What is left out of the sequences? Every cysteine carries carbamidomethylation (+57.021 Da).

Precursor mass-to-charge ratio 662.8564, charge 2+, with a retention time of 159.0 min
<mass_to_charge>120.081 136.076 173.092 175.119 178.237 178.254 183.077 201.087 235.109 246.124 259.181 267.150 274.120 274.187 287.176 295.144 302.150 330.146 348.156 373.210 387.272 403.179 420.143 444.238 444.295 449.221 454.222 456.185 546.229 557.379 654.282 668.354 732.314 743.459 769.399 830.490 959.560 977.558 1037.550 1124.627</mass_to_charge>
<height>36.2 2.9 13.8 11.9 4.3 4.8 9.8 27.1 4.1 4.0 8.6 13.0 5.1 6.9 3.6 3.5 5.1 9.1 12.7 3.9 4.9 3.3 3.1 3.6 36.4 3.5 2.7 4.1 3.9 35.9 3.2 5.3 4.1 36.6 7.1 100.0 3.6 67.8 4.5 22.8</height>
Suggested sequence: EAFFSWIGLVR [99%]
Modified residues: none | Chemical formula: C65H93N15O15 | Monoisotopic mass: 1323.6976 Da | Precursor error: +0.5 ppm | Share of listed intensity explained: 84% | Backbone bonds with an ion: 9 of 10 | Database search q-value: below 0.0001 | Species: Caenorhabditis elegans | Precursor neutral mass: 1323.698 Da | Order not fixed by the main ion series: E1-A2
Matched peaks: 175.119 [y1], 274.187 [y2], 387.272 [y3], 444.295 [y4], 557.379 [y5], 743.459 [y6], 830.490 [y7], 977.558 [y8], 1124.627 [y9], 201.087 [b2], 348.156 [b3], 183.077 [b2-H2O], 330.146 [b3-H2O], 173.092 [a2], 235.109 [internal FS], 246.124 [internal SW-CO], 267.150 [internal FF-CO], 274.120 [internal SW], 295.144 [internal FF], 120.081 [immonium F]

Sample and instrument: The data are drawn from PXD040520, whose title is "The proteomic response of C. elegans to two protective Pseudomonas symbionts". The sample is from Caenorhabditis elegans. Sample details: material: whole body; genotype: wild type; treatment: Pseudomonas lurida MYb11; time: 12 h post L4 (young adult); medium: peptone-free medium plates. enzyme=trypsin. Note that the data were acquired on Orbitrap Fusion Lumos with HCD fragmentation.